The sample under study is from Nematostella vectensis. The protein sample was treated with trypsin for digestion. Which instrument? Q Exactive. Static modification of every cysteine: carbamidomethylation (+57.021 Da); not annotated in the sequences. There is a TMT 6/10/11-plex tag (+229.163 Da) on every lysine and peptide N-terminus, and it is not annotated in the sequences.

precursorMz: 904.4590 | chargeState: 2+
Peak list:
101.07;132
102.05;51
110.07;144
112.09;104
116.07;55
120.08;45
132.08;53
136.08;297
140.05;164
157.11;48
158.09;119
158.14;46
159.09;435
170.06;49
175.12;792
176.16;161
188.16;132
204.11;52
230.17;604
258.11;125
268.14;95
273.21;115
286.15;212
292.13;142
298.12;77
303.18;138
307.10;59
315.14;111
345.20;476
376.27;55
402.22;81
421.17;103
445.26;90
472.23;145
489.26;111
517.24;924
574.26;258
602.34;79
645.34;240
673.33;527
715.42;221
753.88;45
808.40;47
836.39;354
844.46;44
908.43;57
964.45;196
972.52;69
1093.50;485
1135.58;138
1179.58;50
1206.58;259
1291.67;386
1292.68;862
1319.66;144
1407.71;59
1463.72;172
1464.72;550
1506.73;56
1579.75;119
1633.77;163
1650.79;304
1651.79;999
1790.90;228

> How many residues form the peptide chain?
Residue count: 13.

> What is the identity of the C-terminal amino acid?
R = arginine.

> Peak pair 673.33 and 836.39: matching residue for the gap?
They sit 163.06 apart, and that matches tyrosine (Y) (residue mass 163.06).

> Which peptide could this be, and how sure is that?
1. N[+0.9840]GDGVYQELLWQR [near certain, 99%]

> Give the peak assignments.
b3: 517.24
y1: 175.12
tag ion: 230.17
b5: 673.33
b8: 1093.50
b1: 345.20
imm(W): 159.09
y10: 1291.67
b6: 836.39
imm(Y): 136.08
b9: 1206.58
b4: 574.26
a5: 645.34
y5: 715.42
y2-17: 286.15
b7: 964.45
y12: 1463.72
y3-17: 472.23
b10: 1319.66
internal YQ: 292.13
y2: 303.18
y8: 1135.58
imm(Q): 101.07
internal QE: 258.11
y1-17: 158.09
y3: 489.26
internal WQ: 315.14
imm(R-17): 112.09
internal YQE: 421.17
b2: 402.22
y4: 602.34
y7: 972.52
imm(E): 102.05
y1-18: 157.11
a6: 808.40
y6: 844.46

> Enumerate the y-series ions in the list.
y1, y2, y3, y4, y5, y6, y7, y8, y10 and y12.

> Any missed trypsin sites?
Zero.